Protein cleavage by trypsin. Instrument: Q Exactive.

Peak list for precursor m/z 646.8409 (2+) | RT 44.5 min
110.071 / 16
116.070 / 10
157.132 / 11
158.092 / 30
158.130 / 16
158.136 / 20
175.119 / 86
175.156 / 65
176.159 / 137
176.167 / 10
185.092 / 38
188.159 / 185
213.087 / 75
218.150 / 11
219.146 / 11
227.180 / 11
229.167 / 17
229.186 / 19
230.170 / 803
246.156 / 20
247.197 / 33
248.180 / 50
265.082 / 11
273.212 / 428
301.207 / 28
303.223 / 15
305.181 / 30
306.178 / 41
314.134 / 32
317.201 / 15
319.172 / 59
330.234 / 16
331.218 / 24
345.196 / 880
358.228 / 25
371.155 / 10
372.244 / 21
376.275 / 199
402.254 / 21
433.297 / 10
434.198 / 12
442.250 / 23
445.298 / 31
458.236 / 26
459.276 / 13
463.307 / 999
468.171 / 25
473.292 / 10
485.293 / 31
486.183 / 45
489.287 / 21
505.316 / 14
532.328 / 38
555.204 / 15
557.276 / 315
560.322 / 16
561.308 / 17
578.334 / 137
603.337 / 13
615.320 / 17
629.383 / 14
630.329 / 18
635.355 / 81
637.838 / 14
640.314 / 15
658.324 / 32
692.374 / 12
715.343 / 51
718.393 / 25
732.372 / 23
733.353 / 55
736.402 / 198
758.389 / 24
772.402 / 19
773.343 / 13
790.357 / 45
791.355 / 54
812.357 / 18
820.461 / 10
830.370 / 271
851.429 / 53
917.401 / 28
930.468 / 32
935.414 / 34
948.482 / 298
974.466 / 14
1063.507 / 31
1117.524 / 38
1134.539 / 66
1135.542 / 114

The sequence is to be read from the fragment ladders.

Since the precursor at m/z 646.8409 has charge 2+, its neutral mass is 1291.667 Da.

y ions, from the C-terminus, starting at water plus a proton (19.018):
y1 376.275: +357.257 = K(+229.16)
y2 463.307: +87.032 = S
y3 578.334: +115.027 = tentatively D
y4 635.355: +57.021 = G
y5 736.402: +101.047 = T
y6 851.429: +115.027 = D
y7 948.482: +97.053 = P
Interval from the last y ion to the full peptide (MH+): 344.19 = D with the terminal +229.16

The b ions, taken from the N-terminus, build up from a proton (1.007):
b1 345.196: +344.189 = D with the terminal +229.16
b2 442.250: +97.054 = P
b3 557.276: +115.026 = D
b4 658.324: +101.048 = T
b5 715.343: +57.019 = G
b6 830.370: +115.027 = tentatively D
b7 917.401: +87.031 = S
(MH+ - H2O) less the final b ion: 357.26 = K(+229.16)

From these steps alone: (tmt)-DPDTG[115.027]SK(tmt).

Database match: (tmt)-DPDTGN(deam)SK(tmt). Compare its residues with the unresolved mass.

115.027: N(deam), 115.027 by calculation
Calculated mass 1291.666 Da; observed 1291.667 Da.

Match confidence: 99%
Annotated peaks:
internal PD-CO: 185.09
internal PD: 213.09
whole tag: 230.17
internal PDT: 314.13
a1: 317.20
b1: 345.20
internal PDTG: 371.16
y1: 376.28
b2: 442.25
y2-H2O: 445.30
y2: 463.31
internal PDTGN(deam): 486.18
b3: 557.28
y3-H2O: 560.32
y3-NH3: 561.31
y3: 578.33
a4: 630.33
y4: 635.36
precursor-H2O²⁺: 637.84
b4-H2O: 640.31
b4: 658.32
b5: 715.34
y5-H2O: 718.39
y5: 736.40
b6-H2O: 812.36
b6: 830.37
y6: 851.43
b7: 917.40
y7-H2O: 930.47
y7: 948.48